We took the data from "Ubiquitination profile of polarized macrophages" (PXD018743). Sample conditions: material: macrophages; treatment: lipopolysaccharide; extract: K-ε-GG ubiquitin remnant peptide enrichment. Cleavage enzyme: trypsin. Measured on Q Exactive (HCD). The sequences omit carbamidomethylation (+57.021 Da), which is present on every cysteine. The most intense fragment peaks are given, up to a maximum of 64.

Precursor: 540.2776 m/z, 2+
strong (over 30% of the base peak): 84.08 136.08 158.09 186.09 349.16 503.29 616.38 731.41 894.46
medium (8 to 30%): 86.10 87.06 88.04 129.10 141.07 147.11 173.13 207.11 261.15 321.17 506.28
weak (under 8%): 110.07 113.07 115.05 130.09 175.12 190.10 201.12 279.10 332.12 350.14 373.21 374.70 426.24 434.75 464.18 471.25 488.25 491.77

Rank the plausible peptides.
#1 NAYDIK(+114.04)NK	99%

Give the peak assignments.
84.08	immonium K-17
86.10	immonium L/I
87.06	a1
88.04	immonium D
129.10	y1-18
130.09	y1-17
136.08	immonium Y
147.11	y1
158.09	a2
186.09	b2
261.15	y2
279.10	int. YD
332.12	b3-17
464.18	b4
471.25	int. DIK(+114.04)
503.29	y3
616.38	y4
894.46	y6

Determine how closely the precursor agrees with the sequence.
That is an error of -0.1 ppm, since the calculated m/z is 540.2776.

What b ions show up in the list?
b2 and b4.

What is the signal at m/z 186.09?
The ion b2 gives the peak at m/z 186.09; it corresponds to the first 2 residues (NA), charge 1+.